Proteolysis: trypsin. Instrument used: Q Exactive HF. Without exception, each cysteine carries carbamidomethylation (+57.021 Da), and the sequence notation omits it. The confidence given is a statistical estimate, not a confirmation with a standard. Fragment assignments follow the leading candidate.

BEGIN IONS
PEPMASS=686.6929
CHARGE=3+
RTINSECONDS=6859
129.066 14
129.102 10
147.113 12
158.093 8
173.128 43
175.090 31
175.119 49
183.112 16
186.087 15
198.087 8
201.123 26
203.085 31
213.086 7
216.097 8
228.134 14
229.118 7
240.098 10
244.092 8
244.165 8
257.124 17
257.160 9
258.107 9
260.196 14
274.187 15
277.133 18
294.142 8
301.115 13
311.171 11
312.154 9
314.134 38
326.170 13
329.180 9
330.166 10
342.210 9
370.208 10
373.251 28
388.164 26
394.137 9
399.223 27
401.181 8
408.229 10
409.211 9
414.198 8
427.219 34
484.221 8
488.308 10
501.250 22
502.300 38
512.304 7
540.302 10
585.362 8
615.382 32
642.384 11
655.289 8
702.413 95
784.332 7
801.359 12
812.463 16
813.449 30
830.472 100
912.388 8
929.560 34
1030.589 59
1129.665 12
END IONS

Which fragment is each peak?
{"175.119": "y1 +R", "274.187": "y2 +V", "502.300": "y4 +EV", "615.382": "y5 +L", "702.413": "y6 +S", "830.472": "y7 +Q", "1030.589": "y9 +TV", "1129.665": "y10 +V", "203.085": "b2 +MA", "388.164": "b4 +GQ", "501.250": "b5 +L", "801.359": "b8 +GNE", "158.093": "y1-NH3", "257.160": "y2-NH3", "812.463": "y7-H2O", "813.449": "y7-NH3", "484.221": "b5-NH3", "655.289": "b7-NH3", "784.332": "b8-NH3", "912.388": "b9-NH3", "175.090": "a2", "129.066": "int(AG)", "173.128": "int(VT-CO)", "183.112": "int(VT-H2O)", "186.087": "int(GQ)", "198.087": "int(QS-H2O)", "201.123": "int(VT)", "216.097": "int(QS)", "228.134": "int(QV)", "229.118": "int(EV)", "240.098": "int(EQ-H2O)", "244.092": "int(NE)", "257.124": "int(AGQ)", "258.107": "int(EQ)", "301.115": "int(GNE)", "311.171": "int(QVT-H2O)", "312.154": "int(SLE-H2O)", "329.180": "int(QVT)", "330.166": "int(SLE)", "370.208": "int(AGQL)", "414.198": "int(LGNE)"}

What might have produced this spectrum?
  MAGQLGNEQVTVQSLEVVR (prob. 99%)

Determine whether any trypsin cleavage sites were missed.
No missed cleavages.

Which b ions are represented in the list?
b2, b4, b5 and b8.